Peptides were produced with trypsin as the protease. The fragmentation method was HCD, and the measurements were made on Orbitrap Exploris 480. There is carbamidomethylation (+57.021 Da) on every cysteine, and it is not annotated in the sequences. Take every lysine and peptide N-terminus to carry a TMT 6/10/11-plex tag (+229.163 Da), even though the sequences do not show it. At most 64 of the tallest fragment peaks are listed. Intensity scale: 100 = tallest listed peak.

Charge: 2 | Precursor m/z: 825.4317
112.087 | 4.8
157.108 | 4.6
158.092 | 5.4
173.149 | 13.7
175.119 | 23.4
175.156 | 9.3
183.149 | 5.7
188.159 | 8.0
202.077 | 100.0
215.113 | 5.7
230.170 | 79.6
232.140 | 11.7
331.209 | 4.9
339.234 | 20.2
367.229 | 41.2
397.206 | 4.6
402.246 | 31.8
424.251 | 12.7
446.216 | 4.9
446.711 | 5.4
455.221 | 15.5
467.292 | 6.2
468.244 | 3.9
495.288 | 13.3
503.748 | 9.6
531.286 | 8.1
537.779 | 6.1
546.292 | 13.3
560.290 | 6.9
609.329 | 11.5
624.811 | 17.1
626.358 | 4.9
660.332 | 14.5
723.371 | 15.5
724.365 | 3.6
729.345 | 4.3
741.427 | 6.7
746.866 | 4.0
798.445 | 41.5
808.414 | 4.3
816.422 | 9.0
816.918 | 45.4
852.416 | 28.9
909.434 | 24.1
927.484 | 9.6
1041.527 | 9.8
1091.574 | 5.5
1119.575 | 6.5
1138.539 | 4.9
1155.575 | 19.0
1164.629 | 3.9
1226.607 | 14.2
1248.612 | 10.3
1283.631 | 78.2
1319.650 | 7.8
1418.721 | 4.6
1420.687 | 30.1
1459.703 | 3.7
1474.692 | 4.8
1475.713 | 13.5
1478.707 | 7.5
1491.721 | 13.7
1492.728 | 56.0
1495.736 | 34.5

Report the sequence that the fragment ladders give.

The precursor is at m/z 825.4317, its charge is 2+, and its neutral mass is 1648.849 Da.

y ions, from the C-terminus, starting at water plus a proton (19.018):
y1 175.119: +156.101 = R
y2 232.140: +57.021 = G
y3 331.209: +99.069 = V
y4 402.246: +71.037 = A
y5 531.286: +129.040 = E
y7 741.427: +210.141 = tentatively L/I + P, order unknown
y8 798.445: +57.018 = G
y9 927.484: +129.039 = E
y10 1041.527: +114.043 = N
y11 1155.575: +114.048 = N
y12 1226.607: +71.032 = A
y13 1283.631: +57.024 = G
Step from the last y ion to MH+: 366.23 = H with the terminal +229.16

The b series is read from the N-terminus and starts from a proton (1.007):
b1 367.229: +366.222 = H with the terminal +229.16
b2 424.251: +57.022 = G
b3 495.288: +71.037 = A
b4 609.329: +114.041 = N
b5 723.371: +114.042 = N
b6 852.416: +129.045 = E
b7 909.434: +57.018 = G
b9 1119.575: +210.141 = tentatively L/I + P, order unknown
b10 1248.612: +129.037 = E
b11 1319.650: +71.038 = A
b12 1418.721: +99.071 = V
Last b -> MH+ - H2O (whole peptide): 213.12 = tentatively G + R, or N + V, order unknown

From these steps alone: HGANNEG<210.141>EAVGR.

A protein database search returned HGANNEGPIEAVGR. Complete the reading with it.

PI weighs 210.137, for the gap of 210.141.
The whole peptide comes to 1648.848 Da, against 1648.849 measured.

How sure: firm
What each peak is:
112.09: imm(R-NH3)
157.11: y1-H2O
158.09: y1-NH3
175.12: y1
215.11: y2-NH3
230.17: intact tag
232.14: y2
331.21: y3
339.23: a1
367.23: b1
397.21: internal-EGPI
402.25: y4
424.25: b2
446.22: b7-H2O++
446.71: b7-NH3++
455.22: b7++
467.29: a3
495.29: b3
503.75: b8++
531.29: y5
560.29: b9++
609.33: b4
624.81: b10++
626.36: y6-H2O
660.33: b11++
723.37: b5
741.43: y7
798.45: y8
816.42: p-H2O++
816.92: p-NH3++
852.42: b6
909.43: b7
927.48: y9
1041.53: y10
1091.57: a9
1119.58: b9
1138.54: y11-NH3
1155.58: y11
1226.61: y12
1248.61: b10
1283.63: y13
1319.65: b11
1418.72: b12